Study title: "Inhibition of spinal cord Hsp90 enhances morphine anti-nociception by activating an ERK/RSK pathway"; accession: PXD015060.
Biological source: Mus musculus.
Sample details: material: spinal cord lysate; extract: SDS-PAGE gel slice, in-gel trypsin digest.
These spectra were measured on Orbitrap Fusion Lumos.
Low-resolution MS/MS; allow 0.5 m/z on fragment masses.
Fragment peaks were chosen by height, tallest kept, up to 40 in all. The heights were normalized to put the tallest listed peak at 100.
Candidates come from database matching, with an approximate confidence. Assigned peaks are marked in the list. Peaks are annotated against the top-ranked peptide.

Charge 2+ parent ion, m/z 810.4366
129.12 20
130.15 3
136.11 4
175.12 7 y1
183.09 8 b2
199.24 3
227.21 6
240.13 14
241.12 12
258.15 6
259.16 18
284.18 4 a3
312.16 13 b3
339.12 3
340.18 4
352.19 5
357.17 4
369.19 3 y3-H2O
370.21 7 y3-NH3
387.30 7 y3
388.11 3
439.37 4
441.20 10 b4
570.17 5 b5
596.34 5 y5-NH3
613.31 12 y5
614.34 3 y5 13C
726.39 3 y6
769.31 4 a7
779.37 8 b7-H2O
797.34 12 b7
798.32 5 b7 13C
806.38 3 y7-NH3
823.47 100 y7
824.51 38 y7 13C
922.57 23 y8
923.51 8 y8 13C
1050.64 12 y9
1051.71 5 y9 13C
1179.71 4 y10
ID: (-17.03)-QAEEEKVPLPELVR [near certain]
Modifications: ammonia loss on the N-terminus
Molecular formula: C72H118N18O24
Theoretical neutral mass: 1618.8566 Da
Matched intensity: 74%
From protein: Ubiquitin carboxyl-terminal hydrolase 5 (Usp5, P56399)
Taxon: Mus musculus
Measured neutral mass: 1618.859 Da
Residues whose order the peaks leave open: Q1-A2, P10-E11, L12-V13